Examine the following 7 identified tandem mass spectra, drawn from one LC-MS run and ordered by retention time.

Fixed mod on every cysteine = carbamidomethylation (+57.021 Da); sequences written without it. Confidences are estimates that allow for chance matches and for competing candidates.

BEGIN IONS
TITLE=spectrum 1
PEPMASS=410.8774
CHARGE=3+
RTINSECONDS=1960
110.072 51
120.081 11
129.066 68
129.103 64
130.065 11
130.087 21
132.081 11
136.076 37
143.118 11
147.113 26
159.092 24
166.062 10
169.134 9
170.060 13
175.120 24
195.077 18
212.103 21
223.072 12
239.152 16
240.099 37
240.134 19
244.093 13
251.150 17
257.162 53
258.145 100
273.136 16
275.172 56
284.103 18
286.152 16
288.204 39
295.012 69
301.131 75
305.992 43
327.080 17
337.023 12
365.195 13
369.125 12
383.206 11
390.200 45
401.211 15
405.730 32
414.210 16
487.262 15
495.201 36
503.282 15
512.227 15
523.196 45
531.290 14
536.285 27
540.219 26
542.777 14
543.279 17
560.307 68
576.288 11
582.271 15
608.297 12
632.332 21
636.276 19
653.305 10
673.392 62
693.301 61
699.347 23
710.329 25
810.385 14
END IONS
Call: EQYHLGLDQK
Estimated probability: 99%
Modifications: none
Chemical formula: C54H83N15O18
Calculated monoisotopic mass: 1229.6041 Da
Matched intensity: 44%
Cleavages seen: 8 of 9
Peak labels:
* 110.07 = immonium H
* 129.10 = y1-H2O
* 130.09 = y1-NH3
* 136.08 = immonium Y
* 147.11 = y1
* 240.10 = b2-H2O
* 257.16 = y2-H2O
* 258.15 = y2-NH3
* 275.17 = y2
* 390.20 = y3
* 405.73 = y7++
* 487.26 = y8++
* 503.28 = y4
* 540.22 = b4-H2O
* 542.78 = y9-NH3++
* 543.28 = y5-NH3
* 560.31 = y5
* 653.31 = b5-H2O
* 673.39 = y6
* 710.33 = b6-H2O

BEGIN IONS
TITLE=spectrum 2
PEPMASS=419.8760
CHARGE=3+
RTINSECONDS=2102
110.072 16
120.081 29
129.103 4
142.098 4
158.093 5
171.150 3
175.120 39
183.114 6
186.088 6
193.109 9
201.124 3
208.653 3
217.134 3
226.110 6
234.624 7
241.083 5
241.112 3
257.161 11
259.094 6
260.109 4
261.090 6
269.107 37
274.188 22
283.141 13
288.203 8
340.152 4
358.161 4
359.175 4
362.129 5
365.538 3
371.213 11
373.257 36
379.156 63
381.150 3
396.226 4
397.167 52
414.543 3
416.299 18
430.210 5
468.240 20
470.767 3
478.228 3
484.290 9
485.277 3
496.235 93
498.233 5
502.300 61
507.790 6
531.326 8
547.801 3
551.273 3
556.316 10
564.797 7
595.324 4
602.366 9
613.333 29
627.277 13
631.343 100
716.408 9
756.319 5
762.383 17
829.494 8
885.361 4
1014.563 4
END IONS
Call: HMQVMEEVVR
Estimated probability: 99%
Modifications: none
Chemical formula: C52H88N16O16S2
Calculated monoisotopic mass: 1256.6006 Da
Matched intensity: 74%
Cleavages seen: 8 of 9
Peak labels:
* 110.07 = immonium H
* 158.09 = y1-NH3
* 175.12 = y1
* 241.08 = int(EE-H2O)
* 241.11 = a2
* 257.16 = y2-NH3
* 259.09 = int(EE)
* 260.11 = int(MQ)
* 261.09 = int(ME)
* 269.11 = b2
* 274.19 = y2
* 340.15 = int(EEV-H2O)
* 358.16 = int(EEV)
* 359.18 = int(MQV)
* 373.26 = y3
* 379.16 = b3-H2O
* 397.17 = b3
* 468.24 = a4
* 478.23 = b4-H2O
* 484.29 = y4-H2O
* 485.28 = y4-NH3
* 496.24 = b4
* 502.30 = y4
* 613.33 = y5-H2O
* 627.28 = b5
* 631.34 = y5
* 756.32 = b6
* 762.38 = y6
* 885.36 = b7

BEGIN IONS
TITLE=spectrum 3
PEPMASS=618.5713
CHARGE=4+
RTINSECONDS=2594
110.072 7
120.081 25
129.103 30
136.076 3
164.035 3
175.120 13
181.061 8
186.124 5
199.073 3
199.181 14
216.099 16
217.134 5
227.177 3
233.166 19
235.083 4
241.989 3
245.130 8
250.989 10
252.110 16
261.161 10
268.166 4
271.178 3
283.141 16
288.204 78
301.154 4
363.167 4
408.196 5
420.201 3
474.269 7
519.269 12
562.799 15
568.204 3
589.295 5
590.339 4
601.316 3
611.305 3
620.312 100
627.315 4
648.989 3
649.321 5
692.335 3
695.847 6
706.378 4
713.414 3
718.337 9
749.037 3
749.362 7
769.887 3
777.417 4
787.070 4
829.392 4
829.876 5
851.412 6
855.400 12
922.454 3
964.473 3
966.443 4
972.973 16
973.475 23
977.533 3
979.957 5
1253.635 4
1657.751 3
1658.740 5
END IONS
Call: LIN(+0.98)GKPFYFHGVNKHEDADIR
Estimated probability: 95%
Modifications: deamidation on N3
Chemical formula: C113H167N31O32
Calculated monoisotopic mass: 2470.2393 Da
Matched intensity: 40%
Cleavages seen: 10 of 20
Peak labels:
* 110.07 = immonium H
* 120.08 = immonium F
* 136.08 = immonium Y
* 175.12 = y1
* 199.18 = a2
* 227.18 = b2
* 271.18 = y2-NH3
* 288.20 = y2
* 301.15 = int(N(+0.98)GK)
* 408.20 = int(PFY)
* 474.27 = y4
* 589.30 = y5
* 627.32 = y11++
* 648.99 = y16+++
* 649.32 = y16+++ 13C
* 695.85 = y12++
* 718.34 = y6
* 749.04 = y19+++
* 855.40 = y7
* 972.97 = y16++
* 973.48 = y16++ 13C
* 1253.64 = y11

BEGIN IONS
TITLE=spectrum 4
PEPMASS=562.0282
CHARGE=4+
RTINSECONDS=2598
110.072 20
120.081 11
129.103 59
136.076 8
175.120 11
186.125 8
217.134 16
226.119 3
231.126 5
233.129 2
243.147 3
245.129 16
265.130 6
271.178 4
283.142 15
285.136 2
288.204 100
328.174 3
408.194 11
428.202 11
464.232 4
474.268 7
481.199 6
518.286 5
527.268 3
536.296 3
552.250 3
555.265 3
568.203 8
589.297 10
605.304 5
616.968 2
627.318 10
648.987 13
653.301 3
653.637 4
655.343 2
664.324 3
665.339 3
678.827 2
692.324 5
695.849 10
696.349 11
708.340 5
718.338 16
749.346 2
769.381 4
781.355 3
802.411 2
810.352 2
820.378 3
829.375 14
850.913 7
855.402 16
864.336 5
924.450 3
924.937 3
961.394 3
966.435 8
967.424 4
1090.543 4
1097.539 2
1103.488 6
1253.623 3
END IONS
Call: N(+0.98)GKPFYFHGVNKHEDADIR
Estimated probability: 99%
Modifications: deamidation on N1
Chemical formula: C101H145N29O30
Calculated monoisotopic mass: 2244.0712 Da
Matched intensity: 68%
Cleavages seen: 13 of 18
Peak labels:
* 110.07 = immonium H
* 120.08 = immonium F
* 136.08 = immonium Y
* 175.12 = y1
* 186.13 = int(GK)
* 217.13 = int(PF-CO)
* 243.15 = int(NK)
* 245.13 = int(PF)
* 271.18 = y2-NH3
* 283.14 = b3-H2O
* 285.14 = int(FH)
* 288.20 = y2
* 408.19 = int(PFY)
* 428.20 = b7++
* 464.23 = b12+++
* 474.27 = y4
* 527.27 = b5-H2O
* 555.27 = int(PFYF)
* 589.30 = y5
* 627.32 = y11++
* 648.99 = y16+++
* 653.30 = b17+++
* 653.64 = b17+++ 13C
* 692.32 = int(PFYFH)
* 695.85 = b12++
* 696.35 = b12++ 13C
* 708.34 = b6
* 718.34 = y6
* 749.35 = int(PFYFHG)
* 769.38 = y13++
* 850.91 = y14++
* 855.40 = b7
* 924.45 = y15++
* 1097.54 = y9
* 1253.62 = y11

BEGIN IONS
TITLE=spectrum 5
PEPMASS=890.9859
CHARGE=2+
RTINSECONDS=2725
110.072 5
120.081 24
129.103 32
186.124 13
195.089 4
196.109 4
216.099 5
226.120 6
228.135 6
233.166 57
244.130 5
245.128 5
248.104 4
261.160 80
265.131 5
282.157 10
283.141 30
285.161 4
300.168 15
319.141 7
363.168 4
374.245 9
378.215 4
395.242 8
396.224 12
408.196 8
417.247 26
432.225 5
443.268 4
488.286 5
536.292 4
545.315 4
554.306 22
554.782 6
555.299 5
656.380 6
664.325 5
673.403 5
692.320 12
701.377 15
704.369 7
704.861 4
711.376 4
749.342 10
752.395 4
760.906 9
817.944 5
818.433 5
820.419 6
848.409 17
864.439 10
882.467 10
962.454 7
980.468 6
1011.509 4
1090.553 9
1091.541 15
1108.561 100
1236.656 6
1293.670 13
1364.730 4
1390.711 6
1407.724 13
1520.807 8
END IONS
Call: FLINGKPFYFHGVNK
Estimated probability: 99%
Modifications: none
Chemical formula: C88H125N21O19
Calculated monoisotopic mass: 1779.9461 Da
Matched intensity: 76%
Cleavages seen: 12 of 14
Peak labels:
* 110.07 = immonium H
* 120.08 = immonium F
* 129.10 = y1-H2O
* 186.12 = int(GK)
* 195.09 = int(HG)
* 228.14 = int(IN)
* 233.17 = a2
* 244.13 = y2-NH3
* 245.13 = int(PF)
* 261.16 = b2
* 300.17 = int(NGK)
* 374.25 = b3
* 408.20 = int(PFY)
* 417.25 = y4
* 488.29 = b4
* 536.29 = int(KPFY)
* 545.32 = b5
* 554.31 = y5
* 554.78 = y9++
* 656.38 = b6-NH3
* 673.40 = b6
* 692.32 = int(PFYFH)
* 701.38 = y6
* 704.37 = y12++
* 711.38 = b12++
* 749.34 = int(PFYFHG)
* 752.40 = b13-NH3++
* 760.91 = b13++
* 864.44 = y7
* 882.47 = parent-NH3++
* 1011.51 = y8
* 1091.54 = y9-NH3
* 1108.56 = y9
* 1236.66 = y10
* 1293.67 = y11
* 1364.73 = b11
* 1390.71 = y12-NH3
* 1407.72 = y12
* 1520.81 = b13

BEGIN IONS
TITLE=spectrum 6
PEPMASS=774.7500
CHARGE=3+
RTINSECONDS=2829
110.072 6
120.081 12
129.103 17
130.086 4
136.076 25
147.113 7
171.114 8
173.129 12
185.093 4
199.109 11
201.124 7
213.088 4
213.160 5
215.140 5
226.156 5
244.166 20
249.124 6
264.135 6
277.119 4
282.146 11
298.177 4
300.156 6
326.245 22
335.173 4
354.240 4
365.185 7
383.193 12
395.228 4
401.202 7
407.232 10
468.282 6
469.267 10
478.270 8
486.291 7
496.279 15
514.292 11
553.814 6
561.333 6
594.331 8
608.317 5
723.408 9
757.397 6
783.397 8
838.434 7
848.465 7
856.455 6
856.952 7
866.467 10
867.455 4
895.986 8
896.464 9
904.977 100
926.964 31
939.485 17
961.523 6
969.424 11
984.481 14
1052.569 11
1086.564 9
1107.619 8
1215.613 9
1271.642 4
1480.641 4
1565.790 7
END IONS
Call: TPTTLPPGTIQYLTDTSKYPK
Estimated probability: 99%
Modifications: none
Chemical formula: C106H168N24O34
Calculated monoisotopic mass: 2321.2155 Da
Matched intensity: 60%
Cleavages seen: 14 of 20
Peak labels:
* 129.10 = y1-H2O
* 130.09 = y1-NH3
* 136.08 = immonium Y
* 147.11 = y1
* 171.11 = a2
* 199.11 = b2
* 215.14 = int(TL)
* 226.16 = y2-H2O
* 244.17 = y2
* 282.15 = b3-H2O
* 300.16 = b3
* 383.19 = b4-H2O
* 401.20 = b4
* 407.23 = y3
* 496.28 = b5-H2O
* 514.29 = b5
* 594.33 = int(PPGTIQ)
* 608.32 = y10++
* 723.41 = y6
* 838.43 = y7
* 848.47 = b9-H2O
* 856.46 = y15++
* 856.95 = y15++ 13C
* 866.47 = b9
* 895.99 = y16-H2O++
* 896.46 = y16-NH3++
* 904.98 = y16++
* 939.49 = y8
* 961.52 = y17++
* 1052.57 = y9
* 1107.62 = b11

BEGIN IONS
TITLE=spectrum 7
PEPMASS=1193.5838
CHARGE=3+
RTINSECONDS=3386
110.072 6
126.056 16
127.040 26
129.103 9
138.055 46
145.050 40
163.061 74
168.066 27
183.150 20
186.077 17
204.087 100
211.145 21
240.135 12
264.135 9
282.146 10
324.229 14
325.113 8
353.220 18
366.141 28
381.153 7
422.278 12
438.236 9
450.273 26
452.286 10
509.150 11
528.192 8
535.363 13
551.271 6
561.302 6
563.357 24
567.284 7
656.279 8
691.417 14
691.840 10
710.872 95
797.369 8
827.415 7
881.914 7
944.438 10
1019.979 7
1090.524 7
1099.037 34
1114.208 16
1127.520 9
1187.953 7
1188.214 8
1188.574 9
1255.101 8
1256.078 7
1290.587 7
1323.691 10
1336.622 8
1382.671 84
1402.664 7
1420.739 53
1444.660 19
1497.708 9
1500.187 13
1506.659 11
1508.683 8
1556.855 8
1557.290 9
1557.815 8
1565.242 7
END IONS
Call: (-17.03)-QKPIIQSEYGAETIAGFHQDPPLMFTEEYQK
Estimated probability: 90%
Modifications: cyclisation to pyroglutamate on the N-terminus
Chemical formula: C163H240N38O51S
Calculated monoisotopic mass: 3577.7075 Da
Matched intensity: 34%
Cleavages seen: 14 of 30
Peak labels:
* 110.07 = immonium H
* 129.10 = y1-H2O
* 240.14 = b2
* 324.23 = int(PII)
* 381.15 = int(HQD)
* 422.28 = a4
* 438.24 = y3
* 450.27 = b4
* 452.29 = int(PIIQ)
* 535.36 = a5
* 563.36 = b5
* 567.28 = y4
* 691.42 = b6
* 691.84 = y11++
* 797.37 = y6
* 881.91 = y14++
* 944.44 = y7
* 1090.52 = b20-NH3++
* 1099.04 = b20++
* 1188.57 = y9
* 1255.10 = y22++
* 1336.62 = y23++
* 1382.67 = y11
* 1444.66 = y25++
* 1497.71 = y12
* 1500.19 = y26-NH3++
* 1508.68 = y26++
* 1565.24 = y27++

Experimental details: The sample was prepared from Homo sapiens. Fragmentation was done with HCD.